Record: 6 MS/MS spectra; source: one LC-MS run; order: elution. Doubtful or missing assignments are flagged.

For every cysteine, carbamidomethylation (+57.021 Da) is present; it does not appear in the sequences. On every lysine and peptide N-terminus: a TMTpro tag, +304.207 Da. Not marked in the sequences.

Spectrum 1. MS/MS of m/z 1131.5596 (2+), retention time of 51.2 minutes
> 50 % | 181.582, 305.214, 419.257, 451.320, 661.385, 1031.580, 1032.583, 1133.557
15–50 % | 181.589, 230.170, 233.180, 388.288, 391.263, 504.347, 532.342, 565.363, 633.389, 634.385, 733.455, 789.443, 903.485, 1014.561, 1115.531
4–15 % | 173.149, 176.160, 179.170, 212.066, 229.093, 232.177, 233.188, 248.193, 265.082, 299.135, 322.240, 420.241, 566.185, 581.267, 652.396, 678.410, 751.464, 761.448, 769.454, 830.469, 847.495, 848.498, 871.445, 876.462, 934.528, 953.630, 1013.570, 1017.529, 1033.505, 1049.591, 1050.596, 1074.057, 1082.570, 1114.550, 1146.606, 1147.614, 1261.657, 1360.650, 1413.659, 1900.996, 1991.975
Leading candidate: NLEQNNDPSNVS(+79.97)NK at M+1
Chance of being right: 0.65
Lower-ranked matches: NLEQNNDPS(+79.97)NVSNK at M+1 (prob. 0.30)
Source protein: Kelch domain-containing protein, putative (PF3D7_1205400, Q8I5Z1)
Location: 690-703
Measured neutral mass: 2261.105 Da (M+1 peak)
Identified fragments for the leading candidate: 229.093 (internal NN) | 299.135 (internal PSN) | 305.214 (cleaved tag) | 391.263 (a1) | 419.257 (b1) | 451.320 (y1) | 504.347 (a2) | 532.342 (b2) | 565.363 (y2) | 633.389 (a3) | 634.385 (y3-H3PO4) | 661.385 (b3) | 733.455 (y4-H3PO4) | 761.448 (a4) | 789.443 (b4) | 847.495 (y5-H3PO4) | 848.498 (y5-H3PO4 M+1) | 903.485 (b5) | 934.528 (y6-H3PO4) | 1017.529 (b6) | 1031.580 (y7-H3PO4) | 1032.583 (y7-H3PO4 M+1) | 1114.550 (b7-H2O) | 1115.531 (b7-NH3) | 1146.606 (y8-H3PO4) | 1147.614 (y8-H3PO4 M+1) | 1413.659 (b10-NH3)

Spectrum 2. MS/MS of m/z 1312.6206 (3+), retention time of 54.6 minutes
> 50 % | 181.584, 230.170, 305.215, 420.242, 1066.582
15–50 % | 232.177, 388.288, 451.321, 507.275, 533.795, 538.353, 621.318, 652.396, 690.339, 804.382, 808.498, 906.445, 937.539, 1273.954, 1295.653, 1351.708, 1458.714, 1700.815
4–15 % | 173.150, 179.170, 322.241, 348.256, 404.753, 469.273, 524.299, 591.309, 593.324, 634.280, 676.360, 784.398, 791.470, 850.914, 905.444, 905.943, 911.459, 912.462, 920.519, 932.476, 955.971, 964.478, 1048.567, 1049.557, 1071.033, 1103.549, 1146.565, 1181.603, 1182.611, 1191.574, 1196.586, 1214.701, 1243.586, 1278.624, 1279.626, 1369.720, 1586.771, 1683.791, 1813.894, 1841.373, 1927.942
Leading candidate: DSNS(+79.97)NKDSEENVNLNQYNDEERNSK at M+1
Chance of being right: 0.95
Monoisotopic mass: 3933.8436 Da
Source protein: Kelch domain-containing protein, putative (PF3D7_1468100, Q8IKF6)
Location: 1894-1918
Measured neutral mass: 3934.840 Da (M+1 peak)
Identified fragments: 305.215 (cleaved tag) | 404.753 (y4 2+) | 420.242 (b1) | 451.321 (y1) | 469.273 (y5 2+) | 507.275 (b2) | 533.795 (y6 2+) | 538.353 (y2) | 591.309 (y7 2+) | 593.324 (a3) | 621.318 (b3) | 652.396 (y3) | 676.360 (b7-H3PO4 2+) | 690.339 (b4-H3PO4) | 784.398 (b9-H3PO4 2+) | 791.470 (y4-NH3) | 804.382 (b5-H3PO4) | 808.498 (y4) | 850.914 (y11 2+) | 905.943 (b11-H3PO4 2+) | 906.445 (b11-H3PO4 2+ M+1) | 920.519 (y5-NH3) | 937.539 (y5) | 955.971 (y13-NH3 2+) | 964.478 (y13 2+) | 1048.567 (y6-H2O) | 1049.557 (y6-NH3) | 1066.582 (y6) | 1071.033 (y15 2+) | 1181.603 (y7) | 1182.611 (y7 M+1) | 1243.586 (y18 2+) | 1278.624 (y8-NH3) | 1279.626 (parent-H3PO4 3+) | 1295.653 (y8) | 1351.708 (b7-H3PO4) | 1458.714 (y9) | 1586.771 (y10) | 1683.791 (y11-NH3) | 1700.815 (y11) | 1813.894 (y12) | 1927.942 (y13)

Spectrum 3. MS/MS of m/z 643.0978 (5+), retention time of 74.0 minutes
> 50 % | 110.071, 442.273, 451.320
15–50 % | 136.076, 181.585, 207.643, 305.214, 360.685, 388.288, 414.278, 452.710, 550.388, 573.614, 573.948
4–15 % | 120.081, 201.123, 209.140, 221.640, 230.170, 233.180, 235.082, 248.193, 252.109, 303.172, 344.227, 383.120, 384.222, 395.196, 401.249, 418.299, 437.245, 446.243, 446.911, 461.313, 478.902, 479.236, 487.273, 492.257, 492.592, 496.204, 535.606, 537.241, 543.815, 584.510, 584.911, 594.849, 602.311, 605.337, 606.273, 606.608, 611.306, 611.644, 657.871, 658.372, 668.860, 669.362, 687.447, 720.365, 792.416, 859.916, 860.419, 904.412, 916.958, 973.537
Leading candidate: HYDS(+79.97)DKS(+79.97)S(+79.97)EDIIGDNHVK
Chance of being right: 0.99
Monoisotopic mass: 3210.4495 Da
Source protein: Uncharacterized protein (PF3D7_0609700, C6KSU4)
Location: 1002-1019
Measured neutral mass: 3210.453 Da
Identified fragments: 110.071 (imm H) | 136.076 (imm Y) | 221.640 (b1 2+) | 252.109 (internal NH) | 303.172 (b2 2+) | 305.214 (cleaved tag) | 344.227 (y3 2+) | 360.685 (b3 2+) | 395.196 (b4-H3PO4 2+) | 401.249 (y4 2+) | 414.278 (a1) | 442.273 (b1) | 451.320 (y1) | 452.710 (b5-H3PO4 2+) | 478.902 (b6 3+) | 479.236 (b6 3+ M+1) | 487.273 (y6 2+) | 543.815 (y7 2+) | 550.388 (y2) | 605.337 (b2) | 657.871 (y9 2+) | 658.372 (y9 2+ M+1) | 668.860 (b6-H3PO4 2+) | 669.362 (b6-H3PO4 2+ M+1) | 687.447 (y3) | 720.365 (b3) | 904.412 (b5-H3PO4) | 973.537 (y6)

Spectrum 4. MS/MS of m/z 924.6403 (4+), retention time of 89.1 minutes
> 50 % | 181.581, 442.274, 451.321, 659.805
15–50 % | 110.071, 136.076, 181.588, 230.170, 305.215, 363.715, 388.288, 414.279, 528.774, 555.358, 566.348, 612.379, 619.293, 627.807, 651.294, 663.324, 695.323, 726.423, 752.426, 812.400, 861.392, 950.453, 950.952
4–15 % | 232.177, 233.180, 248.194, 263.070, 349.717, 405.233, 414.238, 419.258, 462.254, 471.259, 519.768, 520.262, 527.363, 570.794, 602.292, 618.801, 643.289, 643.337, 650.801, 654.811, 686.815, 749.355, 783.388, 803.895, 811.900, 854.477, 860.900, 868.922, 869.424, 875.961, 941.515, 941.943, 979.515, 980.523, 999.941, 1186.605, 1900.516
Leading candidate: HIGNTNDM(+15.99)DAIYNGPS(+79.97)DVS(+79.97)HGS(+79.97)TWDK
Chance of being right: 0.30
Lower-ranked matches: HIGNTNDM(+15.99)DAIY(+79.97)NGPS(+79.97)DVSHGS(+79.97)TWDK (prob. 0.20); HIGNTNDM(+15.99)DAIY(+79.97)NGPS(+79.97)DVS(+79.97)HGSTWDK (prob. 0.15); HIGNTNDM(+15.99)DAIYNGPS(+79.97)DVS(+79.97)HGST(+79.97)WDK (prob. 0.10)
Measured neutral mass: 3694.532 Da
Identified fragments for the leading candidate: 110.071 (imm H) | 136.076 (imm Y) | 263.070 (internal DM(+15.99)) | 305.215 (cleaved tag) | 363.715 (b4 2+) | 405.233 (b5-H2O 2+) | 414.238 (b5 2+) | 414.279 (a1) | 442.274 (b1) | 451.321 (y1) | 462.254 (b6-H2O 2+) | 471.259 (b6 2+) | 519.768 (b7-H2O 2+) | 520.262 (b7-NH3 2+) | 527.363 (a2) | 528.774 (b7 2+) | 555.358 (b2) | 566.348 (y2) | 602.292 (b8 2+) | 612.379 (b3) | 650.801 (b9-H2O 2+) | 651.294 (b9-NH3 2+) | 659.805 (b9 2+) | 686.815 (b10-NH3 2+) | 695.323 (b10 2+) | 726.423 (b4) | 752.426 (y3) | 941.515 (b6) | 979.515 (y6-H3PO4) | 980.523 (y6-H3PO4 M+1)

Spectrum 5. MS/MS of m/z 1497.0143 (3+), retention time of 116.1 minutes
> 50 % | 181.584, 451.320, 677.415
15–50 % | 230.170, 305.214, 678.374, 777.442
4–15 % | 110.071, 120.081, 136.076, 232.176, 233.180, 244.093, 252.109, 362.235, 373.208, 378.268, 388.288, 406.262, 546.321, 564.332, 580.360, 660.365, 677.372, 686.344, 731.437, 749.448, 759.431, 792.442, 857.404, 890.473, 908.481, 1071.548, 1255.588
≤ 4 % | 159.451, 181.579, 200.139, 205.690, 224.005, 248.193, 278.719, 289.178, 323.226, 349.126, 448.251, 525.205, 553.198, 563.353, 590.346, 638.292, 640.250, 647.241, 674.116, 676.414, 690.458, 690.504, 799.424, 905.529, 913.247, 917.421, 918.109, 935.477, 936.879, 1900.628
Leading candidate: TGTNVMYS(+79.97)N(+0.98)GQNLLGDTNHNEENFNGNFDIDPEK at M+1
Chance of being right: 0.70
Lower-ranked matches: TGTNVMYS(+79.97)NGQNLLGDTNHNEENFN(+0.98)GNFDIDPEK at M+1 (prob. 0.05)
Measured neutral mass: 4488.021 Da (M+1 peak)
Identified fragments for the leading candidate: 110.071 (imm H) | 120.081 (imm F) | 136.076 (imm Y) | 244.093 (internal NE) | 252.109 (internal NH) | 305.214 (cleaved tag) | 378.268 (a1) | 406.262 (b1) | 451.320 (y1) | 546.321 (b3-H2O) | 564.332 (b3) | 580.360 (y2) | 660.365 (b4-H2O) | 677.415 (y3) | 678.374 (b4) | 749.448 (a5) | 759.431 (b5-H2O) | 777.442 (b5) | 792.442 (y4) | 890.473 (b6-H2O) | 905.529 (y5) | 908.481 (b6) | 1071.548 (b7) | 1255.588 (b9-H3PO4)

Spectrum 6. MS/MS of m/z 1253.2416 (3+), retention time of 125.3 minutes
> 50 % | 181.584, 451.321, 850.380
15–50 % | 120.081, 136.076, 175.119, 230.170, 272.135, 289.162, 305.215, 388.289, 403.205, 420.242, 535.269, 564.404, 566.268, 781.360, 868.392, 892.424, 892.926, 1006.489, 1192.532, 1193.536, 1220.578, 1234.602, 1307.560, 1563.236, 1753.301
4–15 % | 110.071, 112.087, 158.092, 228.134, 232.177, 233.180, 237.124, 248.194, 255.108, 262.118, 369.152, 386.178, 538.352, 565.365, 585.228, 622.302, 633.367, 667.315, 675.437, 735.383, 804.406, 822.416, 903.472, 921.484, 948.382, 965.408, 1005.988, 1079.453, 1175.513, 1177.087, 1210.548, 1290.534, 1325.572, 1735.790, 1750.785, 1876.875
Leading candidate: DDSLSVFNRNESDLN(+0.98)LLDDINDS(+79.97)NTYNNR
Chance of being right: 0.75
Lower-ranked matches: DDSLSVFNRNESDLNLLDDINDS(+79.97)NTYNNR at M+1 (prob. 0.05)
Source protein: Spindle assembly abnormal protein 4, putative (PF3D7_1458500, Q8IKP6)
Location: 232-260
Measured neutral mass: 3756.703 Da
Identified fragments for the leading candidate: 112.087 (imm R-NH3) | 120.081 (imm F) | 136.076 (imm Y) | 158.092 (y1-NH3) | 175.119 (y1) | 228.134 (internal IN) | 262.118 (internal FN) | 272.135 (y2-NH3) | 289.162 (y2) | 305.215 (cleaved tag) | 386.178 (y3-NH3) | 403.205 (y3) | 420.242 (b1) | 535.269 (b2) | 566.268 (y4) | 622.302 (b3) | 667.315 (y5) | 735.383 (b4) | 781.360 (y6) | 804.406 (b5-H2O) | 822.416 (b5) | 850.380 (y7-H3PO4) | 892.424 (b13 2+) | 892.926 (b13 2+ M+1) | 903.472 (b6-H2O) | 921.484 (b6) | 965.408 (y8-H3PO4) | 1006.489 (b15 2+) | 1079.453 (y9-H3PO4) | 1177.087 (b18 2+) | 1192.532 (y10-H3PO4) | 1193.536 (y10-H3PO4 M+1) | 1220.578 (parent-H3PO4 3+) | 1234.602 (b19 2+) | 1307.560 (y11-H3PO4) | 1563.236 (y27-H3PO4 2+) | 1876.875 (y16-H3PO4)

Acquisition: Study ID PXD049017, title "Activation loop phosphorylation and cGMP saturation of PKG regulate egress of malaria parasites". Sample source (organism): Plasmodium falciparum 3D7. The sample: strain: 3D7; material: schizonts; treatment: compound 2 for 2 h then washout for 15 min; extract: phosphopeptides (SMOAC TiO2 and Fe-NTA), high pH reversed-phase fraction; tmt mix: PKG-GFP control, pkg T695A and pkg T695E lines (rapamycin treated), 3 biological x 2 technical replicates; fraction: 4. The protein sample was treated with trypsin for digestion. Acquisition details: instrument Orbitrap Eclipse, fragmentation HCD.